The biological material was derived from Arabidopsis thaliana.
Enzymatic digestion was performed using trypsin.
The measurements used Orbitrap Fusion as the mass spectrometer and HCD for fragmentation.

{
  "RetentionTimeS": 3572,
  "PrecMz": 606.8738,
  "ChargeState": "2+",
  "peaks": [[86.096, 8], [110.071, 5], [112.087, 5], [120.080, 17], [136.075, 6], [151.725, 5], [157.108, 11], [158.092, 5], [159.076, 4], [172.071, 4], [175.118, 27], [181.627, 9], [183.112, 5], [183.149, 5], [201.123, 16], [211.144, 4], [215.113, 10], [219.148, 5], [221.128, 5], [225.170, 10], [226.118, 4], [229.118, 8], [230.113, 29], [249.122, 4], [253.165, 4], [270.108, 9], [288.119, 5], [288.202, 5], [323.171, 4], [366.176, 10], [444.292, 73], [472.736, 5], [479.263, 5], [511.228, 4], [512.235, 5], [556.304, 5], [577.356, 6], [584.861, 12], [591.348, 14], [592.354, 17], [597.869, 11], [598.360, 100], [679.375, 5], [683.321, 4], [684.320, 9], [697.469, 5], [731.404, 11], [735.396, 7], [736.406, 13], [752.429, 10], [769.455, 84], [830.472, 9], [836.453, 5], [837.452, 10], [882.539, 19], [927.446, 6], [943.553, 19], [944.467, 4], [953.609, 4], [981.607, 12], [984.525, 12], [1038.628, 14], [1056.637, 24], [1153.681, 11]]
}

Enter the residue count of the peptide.
11 residues in total.

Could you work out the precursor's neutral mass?
From (m/z − 1.00728) × 2 we get 1211.733 Da.

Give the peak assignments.
prec-NH3^2 (598.36); b_7 (769.46); y_4 (444.29); y_1 (175.12); y_10 (1056.64); b_8 (882.54); y_9 (943.55); int(DL-CO) (201.12); b_10 (1038.63); b_9 (981.61); prec-H2O^2 (597.87); y_1-H2O (157.11); y_7 (731.40); b_7-NH3 (752.43); y_2-NH3 (215.11); y_8 (830.47); int(ATD-H2O) (270.11); L/I immonium (86.10); int(DL) (229.12); R-NH3 immonium (112.09); y_1-NH3 (158.09); int(ATD) (288.12); b_2-NH3 (253.17); a_9 (953.61)

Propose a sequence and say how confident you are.
RILVATDLVGR
Posterior probability: 99%